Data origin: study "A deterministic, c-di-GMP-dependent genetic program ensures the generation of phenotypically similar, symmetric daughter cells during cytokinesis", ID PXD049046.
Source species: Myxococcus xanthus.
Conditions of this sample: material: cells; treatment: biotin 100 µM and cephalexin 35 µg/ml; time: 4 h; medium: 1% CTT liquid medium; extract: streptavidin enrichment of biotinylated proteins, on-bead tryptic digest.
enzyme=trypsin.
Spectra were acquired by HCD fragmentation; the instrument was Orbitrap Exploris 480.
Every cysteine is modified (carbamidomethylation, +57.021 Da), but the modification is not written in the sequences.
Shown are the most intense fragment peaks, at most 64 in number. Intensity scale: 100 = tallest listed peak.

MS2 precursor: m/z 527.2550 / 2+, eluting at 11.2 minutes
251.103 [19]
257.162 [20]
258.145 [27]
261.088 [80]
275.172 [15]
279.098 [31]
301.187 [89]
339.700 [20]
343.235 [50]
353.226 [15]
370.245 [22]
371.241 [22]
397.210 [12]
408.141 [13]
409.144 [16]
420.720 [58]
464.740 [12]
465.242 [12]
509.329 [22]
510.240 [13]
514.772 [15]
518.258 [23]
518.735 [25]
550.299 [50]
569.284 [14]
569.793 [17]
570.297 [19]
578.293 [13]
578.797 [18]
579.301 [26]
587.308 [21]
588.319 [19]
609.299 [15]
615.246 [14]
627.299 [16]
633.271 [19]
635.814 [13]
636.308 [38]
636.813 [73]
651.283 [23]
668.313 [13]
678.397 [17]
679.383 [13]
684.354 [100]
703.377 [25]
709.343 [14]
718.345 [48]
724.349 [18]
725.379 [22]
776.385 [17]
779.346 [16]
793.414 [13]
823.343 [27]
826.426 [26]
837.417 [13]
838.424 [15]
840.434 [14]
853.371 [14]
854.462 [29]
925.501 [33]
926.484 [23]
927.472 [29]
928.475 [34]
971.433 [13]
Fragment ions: [(275.172, "y2 +QK"), (550.299, "y4 +FQ"), (678.397, "y5 +K"), (339.700, "y5^2"), (793.414, "y6 +D"), (397.210, "y6^2"), (261.088, "b2 +YN[Ammonia-loss]"), (651.283, "b5 +DKF"), (779.346, "b6 +Q"), (257.162, "y2-H2O"), (258.145, "y2-NH3"), (776.385, "y6-NH3"), (633.271, "b5-H2O"), (518.258, "prec-H2O^2"), (518.735, "prec-NH3^2")]
Peptide call: YN[Ammonia-loss]DKFQQK
Conf.: 60%
Observed mass: 1052.495 Da